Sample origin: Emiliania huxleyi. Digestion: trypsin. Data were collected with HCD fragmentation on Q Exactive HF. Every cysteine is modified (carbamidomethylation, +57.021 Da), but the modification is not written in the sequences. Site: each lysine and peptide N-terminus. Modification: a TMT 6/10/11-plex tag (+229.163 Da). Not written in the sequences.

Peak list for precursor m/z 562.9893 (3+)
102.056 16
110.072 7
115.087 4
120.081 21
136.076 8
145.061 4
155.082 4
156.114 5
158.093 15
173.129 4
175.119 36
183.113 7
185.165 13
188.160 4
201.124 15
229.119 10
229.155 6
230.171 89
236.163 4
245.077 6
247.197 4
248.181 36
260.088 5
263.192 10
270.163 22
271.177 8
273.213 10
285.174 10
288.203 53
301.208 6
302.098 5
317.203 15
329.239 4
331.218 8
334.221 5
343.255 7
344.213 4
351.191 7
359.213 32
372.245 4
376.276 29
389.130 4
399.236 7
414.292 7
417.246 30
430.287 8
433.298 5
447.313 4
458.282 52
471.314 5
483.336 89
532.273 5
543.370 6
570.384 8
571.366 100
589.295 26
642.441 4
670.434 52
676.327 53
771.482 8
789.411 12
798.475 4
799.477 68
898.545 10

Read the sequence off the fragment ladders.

A neutral mass of 1685.946 Da follows from the precursor at m/z 562.9893 with charge 3+.

The y series is read from the C-terminus and starts from water plus a proton (19.018):
y1 175.119: +156.101 = R
y2 288.203: +113.084 = L/I
y3 417.246: +129.043 = E
y4 532.273: +115.027 = D
y5 589.295: +57.022 = G
y6 676.327: +87.032 = S
y7 789.411: +113.084 = L/I
From the last y ion up to MH+: 897.54 = a stretch that the mass alone does not identify

Starting from a proton (1.007), the b series reads from the N-terminus:
b1 359.213: +358.206 = E with the terminal +229.16
b2 458.282: +99.069 = V
b3 571.366: +113.084 = L/I
b4 670.434: +99.068 = V
b5 799.477: +129.043 = E
b6 898.545: +99.068 = V

Spectrum assigned to EVLVEVISGDELR (calc. 1685.940 Da). The steps do not tell L from I, so the letters chosen there are not shown by the ladders.

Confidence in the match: 99%
Peak annotations: imm E (102.06), internal-SG (145.06), y_1-NH3 (158.09), internal-IS-CO (173.13), y_1 (175.12), internal-IS-H2O (183.11), internal-IS (201.12), internal-VE (229.12), whole tag (230.17), internal-DE (245.08), internal-SGD (260.09), y_2-NH3 (271.18), y_2 (288.20), internal-GDE (302.10), a_1 (331.22), b_1 (359.21), internal-SGDE (389.13), y_3-H2O (399.24), y_3 (417.25), a_2 (430.29), b_2 (458.28), y_4 (532.27), a_3 (543.37), b_3 (571.37), y_5 (589.30), a_4 (642.44), b_4 (670.43), y_6 (676.33), a_5 (771.48), y_7 (789.41), b_5 (799.48), b_6 (898.55)